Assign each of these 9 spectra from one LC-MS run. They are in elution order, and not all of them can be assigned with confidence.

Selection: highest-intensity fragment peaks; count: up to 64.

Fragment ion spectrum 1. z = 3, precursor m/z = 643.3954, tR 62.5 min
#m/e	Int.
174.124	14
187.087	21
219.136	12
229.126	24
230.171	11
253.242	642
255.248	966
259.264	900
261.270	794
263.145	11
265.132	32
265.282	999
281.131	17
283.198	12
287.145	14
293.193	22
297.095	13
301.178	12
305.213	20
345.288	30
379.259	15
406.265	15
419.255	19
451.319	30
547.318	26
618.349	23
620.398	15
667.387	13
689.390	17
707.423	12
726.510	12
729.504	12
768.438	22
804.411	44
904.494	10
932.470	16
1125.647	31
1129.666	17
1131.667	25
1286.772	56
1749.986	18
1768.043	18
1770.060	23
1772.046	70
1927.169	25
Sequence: [+304.2071]-NQAADQIK[+304.2071]K[+304.2071] - 90%
Molecular formula: C66[13C]21H149N17[15N]6O24; Error: -1.5 ppm; Intensity explained: 4%; Order not shown by the fragments: I7-K8
Marked peaks: 305.213: whole tag, 419.255: b1+, 451.319: y1+, 547.318: b2+, 618.349: b3+, 620.398: y5++, 689.390: b4+, 804.411: b5+, 932.470: b6+

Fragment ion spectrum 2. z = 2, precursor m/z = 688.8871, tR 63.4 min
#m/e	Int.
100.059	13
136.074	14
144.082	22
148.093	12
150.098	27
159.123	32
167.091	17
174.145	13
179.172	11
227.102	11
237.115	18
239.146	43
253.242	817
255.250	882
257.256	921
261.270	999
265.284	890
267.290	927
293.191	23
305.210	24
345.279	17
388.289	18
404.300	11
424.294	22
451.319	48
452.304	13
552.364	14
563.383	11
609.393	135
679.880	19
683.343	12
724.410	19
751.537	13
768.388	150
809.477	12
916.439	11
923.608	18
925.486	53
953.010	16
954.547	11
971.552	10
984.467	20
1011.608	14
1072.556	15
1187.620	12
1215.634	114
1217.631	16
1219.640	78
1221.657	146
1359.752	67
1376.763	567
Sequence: [+304.2071]-FSNDGTK[+304.2071] - 90%
Molecular formula: C48[13C]14H99N11[15N]4O19; Error: +0.3 ppm; Intensity explained: 14%; Order not shown by the fragments: S2-N3
Marked peaks: 424.294: a1+, 451.319: y1+, 552.364: y2+, 609.393: y3+, 679.880: precursor-H2O++, 724.410: y4+, 768.388: b4+, 925.486: y6+, 1376.763: precursor+

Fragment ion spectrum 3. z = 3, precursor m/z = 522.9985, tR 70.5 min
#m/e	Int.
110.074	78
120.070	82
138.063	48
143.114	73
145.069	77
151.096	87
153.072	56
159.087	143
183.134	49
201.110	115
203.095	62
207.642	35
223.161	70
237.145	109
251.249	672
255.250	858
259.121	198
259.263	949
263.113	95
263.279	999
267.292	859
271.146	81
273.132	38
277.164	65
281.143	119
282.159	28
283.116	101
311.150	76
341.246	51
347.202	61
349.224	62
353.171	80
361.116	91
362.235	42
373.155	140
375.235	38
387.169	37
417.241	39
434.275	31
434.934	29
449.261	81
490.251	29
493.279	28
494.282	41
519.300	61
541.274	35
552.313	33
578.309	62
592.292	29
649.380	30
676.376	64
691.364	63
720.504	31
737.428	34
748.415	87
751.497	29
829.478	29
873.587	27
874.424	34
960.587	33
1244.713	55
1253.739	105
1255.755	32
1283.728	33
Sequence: [+304.2071]-SGEVAVLK[+304.2071]R - 90%
Molecular formula: C57[13C]14H125N15[15N]4O19; Error: -0.9 ppm; Intensity explained: 3%; Order not shown by the fragments: S1-E3, V4-A5, L7-R9
Marked peaks: 578.309: b3+, 720.504: y3+, 748.415: b5+, 829.478: b6-H2O+, 873.587: y5-NH3+

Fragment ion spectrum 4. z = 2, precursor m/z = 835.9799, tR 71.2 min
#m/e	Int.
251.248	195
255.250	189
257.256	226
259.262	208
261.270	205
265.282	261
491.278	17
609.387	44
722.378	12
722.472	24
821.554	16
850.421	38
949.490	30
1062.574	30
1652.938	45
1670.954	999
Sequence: [+304.2071]-ADGSSQVIGTK[+304.2071] - 90%
Molecular formula: C59[13C]14H125N15[15N]4O24; Error: -2.6 ppm; Intensity explained: 47%; Order not shown by the fragments: A1-D2, G3-Q6, G9-K11
Marked peaks: 491.278: b2+, 609.387: y3+, 722.472: y4+, 850.421: b6+, 949.490: b7+, 1062.574: b8+, 1670.954: precursor+

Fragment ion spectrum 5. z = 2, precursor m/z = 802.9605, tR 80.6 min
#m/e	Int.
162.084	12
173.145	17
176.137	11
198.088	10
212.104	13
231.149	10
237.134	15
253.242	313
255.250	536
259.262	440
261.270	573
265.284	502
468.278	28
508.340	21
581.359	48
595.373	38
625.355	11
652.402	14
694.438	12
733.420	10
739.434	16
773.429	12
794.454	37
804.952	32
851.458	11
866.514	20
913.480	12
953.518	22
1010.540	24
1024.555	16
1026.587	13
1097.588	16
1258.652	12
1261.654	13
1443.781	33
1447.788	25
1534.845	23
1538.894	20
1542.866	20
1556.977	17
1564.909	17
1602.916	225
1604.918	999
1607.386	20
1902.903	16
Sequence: [+304.2071]-YLASGDRSK[+304.2071] - 90%
Molecular formula: C58[13C]14H119N15[15N]4O21; Error: -7.1 ppm; Intensity explained: 28%; Order not shown by the fragments: G5-K9
Marked peaks: 468.278: b1+, 581.359: b2+, 652.402: b3+, 739.434: b4+, 794.454: precursor-NH3++, 866.514: y5+, 953.518: y6+, 1024.555: y7+, 1604.918: precursor+

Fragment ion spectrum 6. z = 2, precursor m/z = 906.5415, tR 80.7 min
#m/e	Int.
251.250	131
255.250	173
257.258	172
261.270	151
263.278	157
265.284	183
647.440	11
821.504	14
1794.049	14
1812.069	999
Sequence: [+304.2071]-VTTTGQVSSPVK[+304.2071] - 60%
Marked peaks: 647.440: y3+, 821.504: y5+, 1812.069: precursor+

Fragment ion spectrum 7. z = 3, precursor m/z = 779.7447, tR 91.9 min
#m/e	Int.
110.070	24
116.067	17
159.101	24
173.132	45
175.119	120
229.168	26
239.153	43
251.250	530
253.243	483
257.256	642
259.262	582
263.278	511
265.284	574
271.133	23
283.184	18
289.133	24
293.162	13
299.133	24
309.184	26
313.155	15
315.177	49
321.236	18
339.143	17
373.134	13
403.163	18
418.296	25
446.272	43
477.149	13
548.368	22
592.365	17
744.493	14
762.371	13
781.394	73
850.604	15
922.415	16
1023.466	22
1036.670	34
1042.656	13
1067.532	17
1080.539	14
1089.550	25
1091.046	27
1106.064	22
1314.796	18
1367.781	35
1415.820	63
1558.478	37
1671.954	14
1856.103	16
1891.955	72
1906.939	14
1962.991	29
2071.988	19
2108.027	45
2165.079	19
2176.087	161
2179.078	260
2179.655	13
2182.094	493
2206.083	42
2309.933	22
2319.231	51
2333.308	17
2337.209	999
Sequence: [+304.2071]-IK[+304.2071]GEFMTC[+57.0215]SNDATVR - 90%
Molecular formula: C87[13C]14H167N23[15N]4O31S2; Error: +0.4 ppm; Intensity explained: 22%; Order not shown by the fragments: G3-E4, S9-D11, T13-V14
Marked peaks: 175.119: y1+, 418.296: b1+, 446.272: y4+, 592.365: b5++, 762.371: y7+, 850.604: b2+, 922.415: y8+, 1023.466: y9+, 1036.670: b4+, 1314.796: b6+, 1415.820: b7+, 1891.955: b11+, 1962.991: b12+, 2337.209: precursor+

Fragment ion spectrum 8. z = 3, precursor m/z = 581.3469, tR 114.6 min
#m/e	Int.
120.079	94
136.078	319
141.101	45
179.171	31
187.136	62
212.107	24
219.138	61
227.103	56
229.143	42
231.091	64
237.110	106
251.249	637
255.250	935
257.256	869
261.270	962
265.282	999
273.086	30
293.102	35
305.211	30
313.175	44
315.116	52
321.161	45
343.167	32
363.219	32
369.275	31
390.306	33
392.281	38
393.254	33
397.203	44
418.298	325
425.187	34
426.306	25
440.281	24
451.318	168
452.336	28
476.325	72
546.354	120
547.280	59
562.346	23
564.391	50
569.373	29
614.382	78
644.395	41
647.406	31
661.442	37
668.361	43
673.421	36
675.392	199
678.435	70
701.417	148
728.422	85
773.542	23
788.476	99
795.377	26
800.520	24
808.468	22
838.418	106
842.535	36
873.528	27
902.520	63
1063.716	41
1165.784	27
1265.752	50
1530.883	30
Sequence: [+304.2071]-LPEGVTINYK[+304.2071] - 90%
Molecular formula: C68[13C]14H134N14[15N]4O22; Error: -4.7 ppm; Intensity explained: 15%; Order not shown by the fragments: P2-E3, V5-I7
Marked peaks: 136.078: imm(Y), 390.306: a1+, 418.298: b1+, 451.318: y1+, 614.382: y2+, 644.395: b3+, 673.421: a4+, 701.417: b4+, 728.422: y3+

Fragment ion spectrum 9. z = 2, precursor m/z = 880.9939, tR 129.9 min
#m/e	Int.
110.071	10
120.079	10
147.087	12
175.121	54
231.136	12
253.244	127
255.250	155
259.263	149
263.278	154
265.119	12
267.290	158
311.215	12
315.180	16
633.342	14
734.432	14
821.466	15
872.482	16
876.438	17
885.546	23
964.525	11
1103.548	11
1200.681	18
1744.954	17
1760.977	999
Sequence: [+304.2071]-VNDQDNLISGILR - 90%
Molecular formula: C69[13C]7H130N20[15N]2O25; Error: -1.2 ppm; Intensity explained: 56%; Order not shown by the fragments: V1-D3, Q4-D5, N6-L7, I8-L12
Marked peaks: 175.121: y1+, 633.342: b3+, 872.482: precursor-NH3++, 876.438: b5+, 885.546: y8+, 1103.548: b7+, 1760.977: precursor+

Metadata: Species sampled: Cricetulus griseus. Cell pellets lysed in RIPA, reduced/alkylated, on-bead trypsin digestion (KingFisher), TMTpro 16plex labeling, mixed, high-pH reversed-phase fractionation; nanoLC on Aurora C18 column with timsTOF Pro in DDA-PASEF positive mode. The sample: run type: fraction series; strain: CHO-K1 GS; material: cells; extract: tryptic peptides, high pH reversed-phase fraction; fraction: fraction 3. Proteins were digested with trypsin. Data were collected on timsTOF Pro.